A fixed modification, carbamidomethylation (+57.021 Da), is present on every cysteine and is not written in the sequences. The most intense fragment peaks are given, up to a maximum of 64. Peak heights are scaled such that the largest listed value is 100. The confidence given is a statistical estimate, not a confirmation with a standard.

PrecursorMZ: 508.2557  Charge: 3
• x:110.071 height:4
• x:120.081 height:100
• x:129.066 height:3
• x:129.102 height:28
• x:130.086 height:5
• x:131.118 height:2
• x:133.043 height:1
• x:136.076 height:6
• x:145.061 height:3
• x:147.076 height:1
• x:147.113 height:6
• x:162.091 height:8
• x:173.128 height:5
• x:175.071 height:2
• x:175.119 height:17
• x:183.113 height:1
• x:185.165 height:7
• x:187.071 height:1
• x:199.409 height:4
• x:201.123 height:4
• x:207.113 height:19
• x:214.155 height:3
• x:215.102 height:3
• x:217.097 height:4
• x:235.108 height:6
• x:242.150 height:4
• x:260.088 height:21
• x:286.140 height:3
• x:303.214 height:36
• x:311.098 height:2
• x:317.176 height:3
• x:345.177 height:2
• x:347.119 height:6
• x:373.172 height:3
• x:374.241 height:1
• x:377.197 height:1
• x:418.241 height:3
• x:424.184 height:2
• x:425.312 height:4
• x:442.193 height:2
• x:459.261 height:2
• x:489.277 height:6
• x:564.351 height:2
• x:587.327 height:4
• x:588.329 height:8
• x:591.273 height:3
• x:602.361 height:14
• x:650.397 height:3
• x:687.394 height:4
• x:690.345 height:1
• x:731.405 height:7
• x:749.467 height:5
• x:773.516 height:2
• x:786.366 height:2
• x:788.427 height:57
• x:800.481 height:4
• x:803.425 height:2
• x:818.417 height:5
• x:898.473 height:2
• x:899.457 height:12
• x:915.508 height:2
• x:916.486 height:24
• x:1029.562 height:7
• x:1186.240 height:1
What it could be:
1) FSSGDLQGELADKR: 99%
PTMs: none
Elemental formula: C64H103N19O24
Precursor mass error: +1.9 ppm
Intensity explained: 70%
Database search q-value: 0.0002
Protein match: Putative synapsin (A0A3Q0KL50)
Residues: 13-26
Precursor neutral mass: 1521.745 Da
Ion assignments: 120.08 imm(F), 145.06 int. SG, 147.08 int. SS-CO, 175.07 int. SS, 175.12 y1, 187.07 int. GE, 207.11 a2, 214.16 int. LQ-CO, 217.10 b2-H2O, 235.11 b2, 242.15 int. LQ, 260.09 int. SGD, 286.14 int. GDL, 303.21 y2, 347.12 int. SSGD, 373.17 int. SGDL, 418.24 y3, 489.28 y4, 602.36 y5, 731.41 y6, 788.43 y7, 898.47 y8-H2O, 899.46 y8-NH3, 916.49 y8, 1029.56 y9

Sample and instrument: The sample was sourced from Schistosoma mansoni. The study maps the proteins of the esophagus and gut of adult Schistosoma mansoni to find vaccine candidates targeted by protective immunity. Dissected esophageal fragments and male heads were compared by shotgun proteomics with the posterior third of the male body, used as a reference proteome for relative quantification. The sample: material: esophageal fragment; time: adult, 45 days after mouse infection. Digested with trypsin.